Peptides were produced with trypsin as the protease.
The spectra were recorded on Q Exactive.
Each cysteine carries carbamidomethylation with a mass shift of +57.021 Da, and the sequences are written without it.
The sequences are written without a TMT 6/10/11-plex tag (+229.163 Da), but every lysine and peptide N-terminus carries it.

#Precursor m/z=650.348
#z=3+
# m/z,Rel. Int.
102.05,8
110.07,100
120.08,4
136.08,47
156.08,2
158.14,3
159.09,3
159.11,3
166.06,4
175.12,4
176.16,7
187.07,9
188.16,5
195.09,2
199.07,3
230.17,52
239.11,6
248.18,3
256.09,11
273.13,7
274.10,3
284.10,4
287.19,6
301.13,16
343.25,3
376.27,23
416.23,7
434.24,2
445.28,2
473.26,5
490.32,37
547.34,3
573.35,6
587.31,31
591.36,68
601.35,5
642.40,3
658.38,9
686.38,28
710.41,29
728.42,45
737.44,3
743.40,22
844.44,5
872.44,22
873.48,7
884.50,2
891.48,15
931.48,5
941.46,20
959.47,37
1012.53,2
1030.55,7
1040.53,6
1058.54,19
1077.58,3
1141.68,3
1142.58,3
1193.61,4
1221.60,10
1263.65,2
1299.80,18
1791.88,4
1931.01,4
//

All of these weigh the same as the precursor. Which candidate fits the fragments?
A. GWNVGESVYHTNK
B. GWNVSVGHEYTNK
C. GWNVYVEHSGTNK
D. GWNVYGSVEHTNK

Chosen: A (GWNVGESVYHTNK).

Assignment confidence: confident, 99%
Fragment ions: 376.27 y1 +K, 490.32 y2 +N, 591.36 y3 +T, 728.42 y4 +H, 891.48 y5 +Y, 1077.58 y7 +SV, 1263.65 y9 +GE, 287.19 b1 +G, 587.31 b3 +WN, 686.38 b4 +V, 743.40 b5 +G, 872.44 b6 +E, 959.47 b7 +S, 1058.54 b8 +V, 1221.60 b9 +Y, 573.35 y3-H2O, 710.41 y4-H2O, 873.48 y5-H2O, 941.46 b7-H2O, 1040.53 b8-H2O, 445.28 a2, 658.38 a4, 844.44 a6, 931.48 a7, 1030.55 a8, 1193.61 a9, 187.07 GE internal, 239.11 HT internal, 256.09 GES-H2O internal, 273.13 WN-CO internal, 274.10 GES internal, 301.13 WN internal, 102.05 immonium E, 110.07 immonium H, 136.08 immonium Y, 159.09 immonium W, 230.17 tag ion